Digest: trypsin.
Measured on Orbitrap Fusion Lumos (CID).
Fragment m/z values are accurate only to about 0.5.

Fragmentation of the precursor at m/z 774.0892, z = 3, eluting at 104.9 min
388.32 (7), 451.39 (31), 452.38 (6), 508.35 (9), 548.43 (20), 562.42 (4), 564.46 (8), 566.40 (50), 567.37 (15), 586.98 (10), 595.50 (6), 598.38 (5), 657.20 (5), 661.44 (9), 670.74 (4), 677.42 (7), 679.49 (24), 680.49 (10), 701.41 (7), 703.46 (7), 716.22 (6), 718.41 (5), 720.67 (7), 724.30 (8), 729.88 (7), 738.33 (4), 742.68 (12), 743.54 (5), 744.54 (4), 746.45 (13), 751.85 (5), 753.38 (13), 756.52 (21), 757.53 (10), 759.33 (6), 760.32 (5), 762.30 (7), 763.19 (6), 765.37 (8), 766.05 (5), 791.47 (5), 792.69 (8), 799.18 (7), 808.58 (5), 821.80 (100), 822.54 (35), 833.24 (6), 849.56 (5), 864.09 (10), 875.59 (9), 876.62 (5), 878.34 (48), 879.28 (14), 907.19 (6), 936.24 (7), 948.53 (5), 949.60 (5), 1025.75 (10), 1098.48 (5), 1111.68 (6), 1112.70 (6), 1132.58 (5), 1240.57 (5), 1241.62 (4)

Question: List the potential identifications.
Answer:
* (+304.21)-VTAMQLYEC(+57.02)QLIDK(+304.21) | near certain

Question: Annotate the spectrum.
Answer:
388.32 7 ?
451.39 31 y1
452.38 6 y1 isotope
508.35 9 ?
548.43 20 a3 or y2-H2O
562.42 4 ?
564.46 8 ?
566.40 50 y2
567.37 15 y2 isotope
586.98 10 ?
595.50 6 ?
598.38 5 ?
657.20 5 ?
661.44 9 y3-H2O
670.74 4 ?
677.42 7 ?
679.49 24 y3
680.49 10 y3 isotope
701.41 7 ?
703.46 7 ?
716.22 6 ?
718.41 5 ?
720.67 7 ?
724.30 8 ?
729.88 7 ?
738.33 4 ?
742.68 12 ?
743.54 5 ?
744.54 4 ?
746.45 13 ?
751.85 5 ?
753.38 13 ?
756.52 21 ?
757.53 10 ?
759.33 6 ?
760.32 5 ?
762.30 7 ?
763.19 6 ?
765.37 8 b10++
766.05 5 ?
791.47 5 ?
792.69 8 y4
799.18 7 ?
808.58 5 ?
821.80 100 b11++
822.54 35 ?
833.24 6 ?
849.56 5 ?
864.09 10 y11-H2O++
875.59 9 ?
876.62 5 ?
878.34 48 b12++
879.28 14 ?
907.19 6 ?
936.24 7 ?
948.53 5 b6
949.60 5 ?
1025.75 10 ?
1098.48 5 ?
1111.68 6 b7
1112.70 6 ?
1132.58 5 ?
1240.57 5 b8
1241.62 4 b8 isotope

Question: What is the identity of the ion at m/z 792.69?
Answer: You are looking at y4 at m/z 792.69, which corresponds to the last 4 residues (LIDK), charge 1+.

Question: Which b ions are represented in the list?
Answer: b6, b7, b8, b10, b11 and b12.

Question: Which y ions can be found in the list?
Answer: y1, y2, y3 and y4.